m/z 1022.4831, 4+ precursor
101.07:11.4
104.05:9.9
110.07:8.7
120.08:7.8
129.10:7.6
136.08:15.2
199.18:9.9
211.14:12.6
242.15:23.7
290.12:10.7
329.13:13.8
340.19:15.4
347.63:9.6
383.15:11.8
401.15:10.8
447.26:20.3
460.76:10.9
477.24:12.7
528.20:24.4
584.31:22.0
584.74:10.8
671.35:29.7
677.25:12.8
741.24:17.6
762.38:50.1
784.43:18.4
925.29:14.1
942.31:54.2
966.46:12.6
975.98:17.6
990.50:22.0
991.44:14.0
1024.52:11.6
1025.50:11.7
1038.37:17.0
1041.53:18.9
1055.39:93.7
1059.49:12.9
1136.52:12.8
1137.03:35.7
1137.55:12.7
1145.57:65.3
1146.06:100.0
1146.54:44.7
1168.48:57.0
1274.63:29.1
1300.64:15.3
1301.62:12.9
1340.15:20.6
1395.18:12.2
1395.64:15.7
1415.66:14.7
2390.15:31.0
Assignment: YGDM[Oxidation]EESNLLIQMSAVPLEHGEVIDC[Carbamidomethyl]VQELSHSVNK [highly likely]
Elemental formula: C173H276N46O62S3; Theoretical neutral mass: 4085.9020 Da; Precursor error: +0.3 ppm; Intensity explained: 56%; Backbone bonds with an ion: 13 of 35; Neutral mass: 4085.903 Da; Order not fixed by the main ion series: Y1-E6, S7-N8, I11-V16, P17-E19, H20-I24, C26-V27, Q28-E29, S33-K36
Assigned peaks:
101.07	imm(Q)
104.05	imm(M)
110.07	imm(H)
129.10	y1-H2O
136.08	imm(Y)
211.14	int(PL)
242.15	int(IQ)
290.12	int(MSA)
340.19	int(PLE)
447.26	y4
477.24	int(PLEH)
584.31	y5
671.35	y6
741.24	b6
784.43	y7
925.29	b8-NH3
942.31	b8
975.98	y17^2+
1024.52	y9-NH3
1038.37	b9-NH3
1041.53	y9
1055.39	b9
1137.03	y20-NH3^2+
1145.57	y20^2+
1168.48	b10
1300.64	y11
1395.18	y25-NH3^2+
1415.66	y12

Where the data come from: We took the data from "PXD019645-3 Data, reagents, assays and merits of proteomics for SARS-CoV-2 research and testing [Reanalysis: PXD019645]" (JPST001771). Sample details: material: cells. Digest: trypsin. What were the spectra measured on? Orbitrap Fusion Lumos.